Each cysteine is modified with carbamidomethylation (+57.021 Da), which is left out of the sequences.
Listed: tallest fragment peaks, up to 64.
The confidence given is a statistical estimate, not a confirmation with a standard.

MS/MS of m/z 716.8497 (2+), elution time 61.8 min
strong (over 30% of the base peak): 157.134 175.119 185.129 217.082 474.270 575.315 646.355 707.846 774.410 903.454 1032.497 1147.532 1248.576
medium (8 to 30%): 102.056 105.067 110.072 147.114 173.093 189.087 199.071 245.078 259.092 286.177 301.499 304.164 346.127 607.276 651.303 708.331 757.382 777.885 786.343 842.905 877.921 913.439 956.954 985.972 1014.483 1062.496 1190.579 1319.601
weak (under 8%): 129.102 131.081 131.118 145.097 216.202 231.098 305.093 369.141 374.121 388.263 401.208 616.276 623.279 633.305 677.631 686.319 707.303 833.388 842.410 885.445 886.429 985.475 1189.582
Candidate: LATDEEQATGLER, 0.99
PTMs: none; Formula: C58H97N17O25; Calculated monoisotopic mass: 1431.6842 Da; Mass error: +0.5 ppm; Protein: Cytochrome c oxidase subunit 5B, mitochondrial (COX5B, A0A8V0Z2Y8); Species: Gallus gallus; Neutral mass: 1431.685 Da; Termini: one end was not made by the enzyme; Stretches of unproven order: G10-L11
Annotation:
102.056,E immonium
145.097,int AT-CO
157.134,a2
173.093,int AT
175.119,y1
185.129,b2
189.087,int TD-CO
199.071,int TD-H2O
217.082,int TD
231.098,int EE-CO
245.078,int DE
259.092,int EE
286.177,b3
304.164,y2
346.127,int TDE
374.121,int DEE
401.208,b4
474.270,y4
575.315,y5
616.276,y11-NH3 2+
646.355,y6
651.303,y12-H2O 2+
707.846,precursor-H2O 2+
708.331,precursor-NH3 2+
757.382,y7-NH3
774.410,y7
885.445,y8-H2O
886.429,y8-NH3
903.454,y8
1014.483,y9-H2O
1032.497,y9
1147.532,y10
1248.576,y11
1319.601,y12

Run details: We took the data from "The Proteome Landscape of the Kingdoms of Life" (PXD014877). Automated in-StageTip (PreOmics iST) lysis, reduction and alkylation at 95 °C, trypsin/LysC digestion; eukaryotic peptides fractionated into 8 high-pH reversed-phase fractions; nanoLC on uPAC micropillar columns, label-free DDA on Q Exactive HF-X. Recorded for this sample: organism: Gallus gallus; fraction: high-pH fraction 7. Cleavage enzyme: trypsin. The fragmentation method was HCD.